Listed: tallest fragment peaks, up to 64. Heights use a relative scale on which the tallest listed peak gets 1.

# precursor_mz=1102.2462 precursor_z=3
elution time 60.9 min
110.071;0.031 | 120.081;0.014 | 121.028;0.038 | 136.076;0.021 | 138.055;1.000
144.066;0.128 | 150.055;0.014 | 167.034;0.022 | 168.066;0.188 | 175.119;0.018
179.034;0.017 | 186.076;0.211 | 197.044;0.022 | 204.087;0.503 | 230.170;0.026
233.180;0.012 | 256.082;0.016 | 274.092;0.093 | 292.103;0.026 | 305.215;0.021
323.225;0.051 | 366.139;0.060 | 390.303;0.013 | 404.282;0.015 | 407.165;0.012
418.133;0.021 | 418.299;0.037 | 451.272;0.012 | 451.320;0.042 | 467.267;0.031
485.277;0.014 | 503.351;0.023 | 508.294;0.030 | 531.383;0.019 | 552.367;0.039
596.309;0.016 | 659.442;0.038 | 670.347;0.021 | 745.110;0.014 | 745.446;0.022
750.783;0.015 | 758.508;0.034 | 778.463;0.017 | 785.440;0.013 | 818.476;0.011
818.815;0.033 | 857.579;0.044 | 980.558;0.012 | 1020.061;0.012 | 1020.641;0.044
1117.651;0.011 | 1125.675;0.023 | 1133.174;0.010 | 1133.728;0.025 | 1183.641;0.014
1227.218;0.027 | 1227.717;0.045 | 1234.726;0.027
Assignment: (tmtpro)-LLQVVYLHSNNITK(tmtpro), glycosylated (about 1054 Da of glycan, composition uncertain)
Est. probability: 90%
Observed mass: 3303.717 Da
Ion assignments:
Imm-H	110.071
Imm-Y	136.076
oxonium HexNAc fragment	138.055
oxonium HexNAc fragment	144.066
oxonium HexNAc-2H2O	168.066
oxonium HexNAc-H2O	186.076
oxonium HexNAc	204.087
cleaved tag	305.215
oxonium HexHexNAc	366.139
a1	390.303
b1	418.299
y1	451.320
b2	531.383
y2	552.367
b3	659.442
Y0 3+	750.783
b4	758.508
Y1 3+	818.476
b5	857.579
b6	1020.641
Y0 2+	1125.675
b7	1133.728
Y1 2+	1227.218
Y1 2+ M+1	1227.717

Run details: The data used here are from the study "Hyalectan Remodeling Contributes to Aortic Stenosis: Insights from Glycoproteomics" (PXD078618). Species of origin: Homo sapiens. Conditions of this sample: material: aortic valve leaflet; extract: guanidine HCl extract, glycopeptide enriched (HILIC-Z); multiplexed groups: control valve, noncalcified and calcified regions of diseased valve, pooled reference. The protease used was trypsin. For these measurements the instrument was Orbitrap Ascend and fragmentation was done by HCD.